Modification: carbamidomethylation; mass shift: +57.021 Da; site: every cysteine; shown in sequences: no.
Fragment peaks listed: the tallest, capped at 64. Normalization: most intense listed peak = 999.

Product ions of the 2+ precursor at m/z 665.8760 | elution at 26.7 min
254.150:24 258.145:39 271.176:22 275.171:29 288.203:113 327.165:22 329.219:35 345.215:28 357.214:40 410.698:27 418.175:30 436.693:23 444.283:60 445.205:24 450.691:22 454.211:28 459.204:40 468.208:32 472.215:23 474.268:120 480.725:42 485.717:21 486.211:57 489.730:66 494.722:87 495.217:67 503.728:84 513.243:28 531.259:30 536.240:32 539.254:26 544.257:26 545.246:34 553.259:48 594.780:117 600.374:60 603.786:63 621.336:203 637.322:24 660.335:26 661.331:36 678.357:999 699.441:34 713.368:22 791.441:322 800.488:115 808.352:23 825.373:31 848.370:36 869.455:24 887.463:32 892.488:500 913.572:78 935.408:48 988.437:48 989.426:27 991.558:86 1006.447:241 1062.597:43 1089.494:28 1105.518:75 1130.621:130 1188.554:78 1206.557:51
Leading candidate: SLGCLTVGVVTKP
Probability correct: 90%
Other possibilities: none
Modified residues: only the fixed ones
Calculated mass: 1329.7326 Da
Share of listed intensity explained: 14%
Species: Myxococcus xanthus
Termini: one end was not made by the enzyme
Order taken from the database: S1-L2, G8-V9, T11-P13
Assigned peaks: 258.145 is b_3; 345.215 is y_3; 418.175 is b_4; 444.283 is y_4; 513.243 is b_5-18; 531.259 is b_5; 600.374 is y_6; 699.441 is y_7; 713.368 is b_7-18; 800.488 is y_8; 869.455 is b_9-18; 887.463 is b_9; 913.572 is y_9; 1130.621 is y_11

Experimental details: Taxonomy: Myxococcus xanthus DK 1622. Sample conditions: strain: DK1622 background; material: cells. The digest was prepared with trypsin. The measurements used Orbitrap Exploris 480 as the mass spectrometer and HCD for fragmentation.